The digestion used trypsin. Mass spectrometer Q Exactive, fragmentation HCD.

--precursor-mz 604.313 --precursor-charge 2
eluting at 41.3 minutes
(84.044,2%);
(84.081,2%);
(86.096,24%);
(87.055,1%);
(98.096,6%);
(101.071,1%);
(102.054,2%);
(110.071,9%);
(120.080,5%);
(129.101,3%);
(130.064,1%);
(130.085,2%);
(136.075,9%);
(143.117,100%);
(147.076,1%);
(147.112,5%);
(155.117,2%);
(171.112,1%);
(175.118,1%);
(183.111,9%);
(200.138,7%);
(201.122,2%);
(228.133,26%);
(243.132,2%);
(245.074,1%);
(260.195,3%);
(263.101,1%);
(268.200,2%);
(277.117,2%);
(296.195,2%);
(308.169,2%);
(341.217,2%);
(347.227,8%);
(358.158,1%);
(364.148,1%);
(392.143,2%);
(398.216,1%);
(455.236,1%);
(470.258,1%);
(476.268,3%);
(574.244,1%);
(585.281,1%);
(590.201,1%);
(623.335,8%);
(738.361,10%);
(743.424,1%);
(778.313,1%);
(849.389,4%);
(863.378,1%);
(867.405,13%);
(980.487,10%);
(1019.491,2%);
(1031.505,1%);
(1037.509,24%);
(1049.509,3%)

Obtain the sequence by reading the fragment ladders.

For the precursor at m/z 604.313 in charge state 2+, the neutral mass is 1206.611 Da.

y series read C-terminus first; origin at water plus a proton (19.018):
y1 147.112: +128.094 = K
y2 260.195: +113.083 = L/I
y3 347.227: +87.032 = S
y4 476.268: +129.041 = E
y5 623.335: +147.067 = F
y6 738.361: +115.026 = D
y7 867.405: +129.044 = E
y8 980.487: +113.082 = L/I
y9 1037.509: +57.022 = G
Last y ion to whole peptide (MH+): 170.11 = L/I with the terminal +57.02

The b series is read from the N-terminus and starts from a proton (1.007):
b1 171.112: +170.105 = L/I with the terminal +57.02
b2 228.133: +57.021 = G
b3 341.217: +113.084 = L/I
b4 470.258: +129.041 = E
b5 585.281: +115.023 = D

The peptide in the match is [Carbamidomethyl]-LGLEDFESLK, at 1206.613 Da by calculation. Telling L from I takes more than these masses.

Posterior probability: 85%
Peak annotations:
a1	143.117
b2	228.133
imm L/I	86.096
y9	1037.509
y7	867.405
y8	980.487
y6	738.361
int(SL-H2O)	183.111
y3	347.227
y5	623.335
a2	200.138
y1	147.112
imm F	120.080
y7-H2O	849.389
y4	476.268
y1-H2O	129.101
y2	260.195
imm E	102.054
imm E-H2O	84.044
int(FE)	277.117
int(LE)	243.132
y1-NH3	130.085
int(EDF)	392.143
int(SL)	201.122
b3	341.217
imm K-NH3	84.081
y9-H2O	1019.491
b5	585.281
int(FES)	364.148
int(ED)	245.074
int(LED)	358.158
int(DF)	263.101
b4	470.258
b1	171.112